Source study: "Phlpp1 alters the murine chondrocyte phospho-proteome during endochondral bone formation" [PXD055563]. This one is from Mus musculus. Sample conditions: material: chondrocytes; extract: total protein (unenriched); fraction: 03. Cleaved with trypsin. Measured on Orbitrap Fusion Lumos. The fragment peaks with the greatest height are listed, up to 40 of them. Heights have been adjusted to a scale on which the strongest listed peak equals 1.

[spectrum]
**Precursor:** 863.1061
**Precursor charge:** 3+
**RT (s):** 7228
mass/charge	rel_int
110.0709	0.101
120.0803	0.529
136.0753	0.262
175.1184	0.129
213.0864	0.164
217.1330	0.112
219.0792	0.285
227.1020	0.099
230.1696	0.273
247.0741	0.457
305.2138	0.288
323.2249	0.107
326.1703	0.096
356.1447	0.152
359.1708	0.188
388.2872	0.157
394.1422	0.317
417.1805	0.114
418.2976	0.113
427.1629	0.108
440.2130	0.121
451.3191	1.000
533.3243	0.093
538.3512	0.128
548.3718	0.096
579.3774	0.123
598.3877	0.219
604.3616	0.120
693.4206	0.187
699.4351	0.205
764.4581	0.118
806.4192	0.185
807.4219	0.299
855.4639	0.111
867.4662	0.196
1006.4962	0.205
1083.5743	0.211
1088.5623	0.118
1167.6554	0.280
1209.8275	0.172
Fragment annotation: y1 = 451.32, y2 = 579.38, y3 = 693.42, y4 = 764.46, b2 = 247.07, b3 = 394.14, a2 = 219.08, internal-PDL = 326.17, internal-PDLN = 440.21, F immonium = 120.08, tag ion = 305.21
Sequence: DMFLQPDLNSLVDFSTANQK[+304.2071]
ID confidence: 0.90
Competing matches: none found
Modifications: a TMTpro tag on K20
Share of listed intensity explained: 43%
Bond coverage: 6 of 19
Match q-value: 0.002
Protein: Myb-binding protein 1A (Mybbp1a, Q7TPV4)
Residues: 410-429
Observed mass: 2586.296 Da